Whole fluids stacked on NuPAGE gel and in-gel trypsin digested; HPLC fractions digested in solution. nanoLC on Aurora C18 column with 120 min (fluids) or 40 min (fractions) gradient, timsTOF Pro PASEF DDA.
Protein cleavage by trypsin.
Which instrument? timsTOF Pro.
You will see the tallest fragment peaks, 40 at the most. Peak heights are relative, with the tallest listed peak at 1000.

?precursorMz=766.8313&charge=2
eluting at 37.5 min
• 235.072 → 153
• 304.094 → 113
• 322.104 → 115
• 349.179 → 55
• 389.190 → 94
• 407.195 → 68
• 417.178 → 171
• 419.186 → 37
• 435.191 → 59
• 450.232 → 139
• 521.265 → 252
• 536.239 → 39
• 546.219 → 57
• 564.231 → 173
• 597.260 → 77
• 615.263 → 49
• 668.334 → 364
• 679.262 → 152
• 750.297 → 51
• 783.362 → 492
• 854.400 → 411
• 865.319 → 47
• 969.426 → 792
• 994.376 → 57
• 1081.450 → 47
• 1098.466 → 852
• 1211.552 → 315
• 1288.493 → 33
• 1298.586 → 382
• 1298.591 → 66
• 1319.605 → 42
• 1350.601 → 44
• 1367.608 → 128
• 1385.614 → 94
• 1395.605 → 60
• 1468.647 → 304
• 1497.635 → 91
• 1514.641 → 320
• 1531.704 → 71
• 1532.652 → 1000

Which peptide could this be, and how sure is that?
M[Oxidation]SSLEDADFATSSR
How sure: confident

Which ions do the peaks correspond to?
235.072 = b2, 304.094 = b3-H2O, 322.104 = b3, 349.179 = y3, 407.195 = a4, 417.178 = b4-H2O, 419.186 = y8-NH3²⁺, 435.191 = b4, 450.232 = y4, 521.265 = y5, 536.239 = a5, 546.219 = b5-H2O, 564.231 = b5, 615.263 = b6-CH4SO, 668.334 = y6, 679.262 = b6, 750.297 = b7, 783.362 = y7, 854.400 = y8, 865.319 = b8, 969.426 = y9, 994.376 = b9-H2O, 1081.450 = y10-NH3, 1098.466 = y10, 1211.552 = y11, 1298.586 = y12, 1367.608 = y13-H2O, 1385.614 = y13, 1532.652 = precursor

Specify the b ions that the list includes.
b2, b3, b4, b5, b6, b7 and b8.